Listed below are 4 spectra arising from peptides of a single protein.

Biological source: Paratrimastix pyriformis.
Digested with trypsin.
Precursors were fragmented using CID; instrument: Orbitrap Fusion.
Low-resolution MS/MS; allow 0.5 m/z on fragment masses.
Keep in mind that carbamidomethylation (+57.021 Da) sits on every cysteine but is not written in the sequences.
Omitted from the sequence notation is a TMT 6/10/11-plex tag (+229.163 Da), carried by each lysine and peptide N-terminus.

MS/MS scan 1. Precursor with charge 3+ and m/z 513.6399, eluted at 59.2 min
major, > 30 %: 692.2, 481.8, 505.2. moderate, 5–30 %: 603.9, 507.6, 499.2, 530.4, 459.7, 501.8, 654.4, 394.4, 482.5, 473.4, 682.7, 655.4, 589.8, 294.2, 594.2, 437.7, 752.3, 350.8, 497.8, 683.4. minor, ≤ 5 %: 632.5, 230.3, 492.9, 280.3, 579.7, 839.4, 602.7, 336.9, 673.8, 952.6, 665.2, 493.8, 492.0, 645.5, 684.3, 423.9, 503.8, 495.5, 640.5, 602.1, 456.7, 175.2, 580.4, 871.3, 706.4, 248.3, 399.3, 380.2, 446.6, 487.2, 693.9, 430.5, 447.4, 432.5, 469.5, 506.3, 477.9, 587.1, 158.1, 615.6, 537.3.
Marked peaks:
y1 +R	175.2
y5	537.3
y6 +G	594.2
y7 +A	665.2
y8 +S	752.3
y9 +S	839.4
y10 +L	952.6
b3++ +KLS	394.4
b5++ +SA	473.4
b6++ +G	501.8
b7++ +G	530.4
b8++ +F	603.9
b9++ +T	654.4
prec-H2O+++	507.6
Candidate sequences: {"KLSSAGGFTGR": "99%"}

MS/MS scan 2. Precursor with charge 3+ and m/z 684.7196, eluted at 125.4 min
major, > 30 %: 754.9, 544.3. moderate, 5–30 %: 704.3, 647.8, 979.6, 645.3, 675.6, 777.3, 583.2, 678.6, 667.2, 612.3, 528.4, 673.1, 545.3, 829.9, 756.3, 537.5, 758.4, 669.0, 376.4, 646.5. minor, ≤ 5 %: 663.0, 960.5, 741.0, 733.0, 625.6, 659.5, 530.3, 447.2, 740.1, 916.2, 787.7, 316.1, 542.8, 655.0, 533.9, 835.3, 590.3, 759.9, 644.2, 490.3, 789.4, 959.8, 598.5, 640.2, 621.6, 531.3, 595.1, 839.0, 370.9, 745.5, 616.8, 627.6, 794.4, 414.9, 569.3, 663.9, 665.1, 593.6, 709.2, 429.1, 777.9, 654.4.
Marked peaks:
y1 +K	376.4
y3 +PA	544.3
y4 +T	645.3
b7	979.6
b9++ +PF	612.3
b10++ +A	647.8
b11++ +L	704.3
b12++ +T	754.9
y8-H2O++	528.4
prec-H2O+++	678.6
y3 isotope	545.3
Candidate sequences: {"TEATEFAPFALTPAK": "99%"}

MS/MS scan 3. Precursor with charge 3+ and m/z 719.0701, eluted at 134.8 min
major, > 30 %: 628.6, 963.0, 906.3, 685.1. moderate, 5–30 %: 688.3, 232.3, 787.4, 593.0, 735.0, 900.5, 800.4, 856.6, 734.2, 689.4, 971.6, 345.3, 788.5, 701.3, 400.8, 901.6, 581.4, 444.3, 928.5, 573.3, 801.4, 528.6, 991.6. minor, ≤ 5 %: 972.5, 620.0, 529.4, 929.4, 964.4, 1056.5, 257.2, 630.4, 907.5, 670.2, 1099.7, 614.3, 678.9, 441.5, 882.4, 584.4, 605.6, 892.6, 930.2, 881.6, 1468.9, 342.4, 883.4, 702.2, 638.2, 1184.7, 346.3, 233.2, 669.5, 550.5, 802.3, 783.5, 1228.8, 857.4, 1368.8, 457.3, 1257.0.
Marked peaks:
y2 +GR	232.3
y3 +L	345.3
y4 +V	444.3
y5 +E	573.3
y6 +D	688.3
y7 +V	787.4
y8 +L	900.5
y9 +A	971.6
y10 +Q	1099.7
y11++ +Q	614.3
y12++ +Q	678.9
b3 +EGL	529.4
b4 +T	630.4
b5 +A	701.3
b6 +V	800.4
b7 +Q	928.5
b8 +Q	1056.5
b9 +Q	1184.7
b9++	593.0
b10++ +A	628.6
b11 +L	1368.8
b11++	685.1
b12++ +V	734.2
b14++ +DE	856.6
b15++ +V	906.3
b16++ +L	963.0
y6 isotope	689.4
b5 isotope	702.2
y7 isotope	788.5
b6 isotope	801.4
y8 isotope	901.6
b7 isotope	929.4
y9 isotope	972.5
Candidate sequences: {"EGLTAVQQQALVDEVLGR": "99%"}

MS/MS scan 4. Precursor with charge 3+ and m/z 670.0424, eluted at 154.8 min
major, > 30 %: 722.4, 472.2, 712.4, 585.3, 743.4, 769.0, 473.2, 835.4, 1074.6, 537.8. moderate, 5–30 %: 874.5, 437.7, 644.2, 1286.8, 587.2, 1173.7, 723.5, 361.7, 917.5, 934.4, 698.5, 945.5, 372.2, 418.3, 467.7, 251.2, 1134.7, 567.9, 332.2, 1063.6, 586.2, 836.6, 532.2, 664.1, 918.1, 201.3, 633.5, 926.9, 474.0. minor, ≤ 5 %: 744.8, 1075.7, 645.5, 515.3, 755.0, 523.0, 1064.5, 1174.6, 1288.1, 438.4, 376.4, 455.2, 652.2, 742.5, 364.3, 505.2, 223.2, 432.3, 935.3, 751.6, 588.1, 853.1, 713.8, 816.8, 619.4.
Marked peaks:
y4	472.2
y5 +L	585.3
y6 +H	722.4
y6++	361.7
y7 +L	835.4
y7++	418.3
y8 +V	934.4
y8++	467.7
y9 +E	1063.6
y9++	532.2
y10 +A	1134.7
y10++	567.9
y11++ +M	633.5
b3 +TLA	515.3
b5 +EV	743.4
b5++	372.2
b6 +M	874.5
b6++	437.7
b7 +A	945.5
b8 +E	1074.6
b8++	537.8
b9 +V	1173.7
b9++	587.2
b10 +L	1286.8
b11++ +H	712.4
b12++ +L	769.0
b14++ +PA	853.1
y4-NH3	455.2
b10++ or b4	644.2
b15++ or y8-NH3	917.5
y5 isotope	586.2
y6 isotope	723.5
y7 isotope	836.6
y8 isotope	935.3
y9 isotope	1064.5
b8 isotope	1075.7
b9 isotope	1174.6
Candidate sequences: {"TLAEVMAEVLHLPAER": "99%"}

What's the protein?
Linear gramicidin synthase subunit C (PAPYR_2616, A0ABQ8UQN4).